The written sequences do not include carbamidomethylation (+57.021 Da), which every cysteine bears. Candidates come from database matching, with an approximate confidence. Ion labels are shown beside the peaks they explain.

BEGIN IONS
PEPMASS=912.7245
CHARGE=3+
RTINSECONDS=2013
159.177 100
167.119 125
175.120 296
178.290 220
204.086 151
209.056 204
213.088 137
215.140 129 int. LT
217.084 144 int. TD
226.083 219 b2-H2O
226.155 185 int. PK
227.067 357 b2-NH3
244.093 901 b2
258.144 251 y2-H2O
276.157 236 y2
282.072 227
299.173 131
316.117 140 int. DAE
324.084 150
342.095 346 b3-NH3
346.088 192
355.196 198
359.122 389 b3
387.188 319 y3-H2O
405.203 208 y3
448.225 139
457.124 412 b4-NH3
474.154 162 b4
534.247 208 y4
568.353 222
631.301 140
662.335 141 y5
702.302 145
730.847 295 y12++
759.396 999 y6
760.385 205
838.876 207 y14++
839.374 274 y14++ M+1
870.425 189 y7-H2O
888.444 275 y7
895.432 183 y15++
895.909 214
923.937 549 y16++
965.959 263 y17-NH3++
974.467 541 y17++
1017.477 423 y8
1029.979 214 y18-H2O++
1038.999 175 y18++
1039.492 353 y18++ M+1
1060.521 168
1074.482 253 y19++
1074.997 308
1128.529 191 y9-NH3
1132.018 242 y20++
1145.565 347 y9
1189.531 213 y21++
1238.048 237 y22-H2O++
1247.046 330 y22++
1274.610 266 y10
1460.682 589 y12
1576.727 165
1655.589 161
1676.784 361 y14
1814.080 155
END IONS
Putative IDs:
  DQDDDAETGLTDGEEKEEPKEEEK, 99%
Elemental formula: C109H170N28O54
Bond coverage: 19 of 23
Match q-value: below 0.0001
Source protein: Synaptotagmin (SYT1, A0A6J2D2I2)
Residues: 116-139
Protein's organism: Zalophus californianus

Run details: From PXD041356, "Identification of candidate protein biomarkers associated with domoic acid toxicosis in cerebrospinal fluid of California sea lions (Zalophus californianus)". Species: Zalophus californianus. Conditions of this sample: material: cerebrospinal fluid; setting: stranded animals in rehabilitation, collected post-mortem. Digested with trypsin. Acquisition instrument: Orbitrap Fusion Lumos.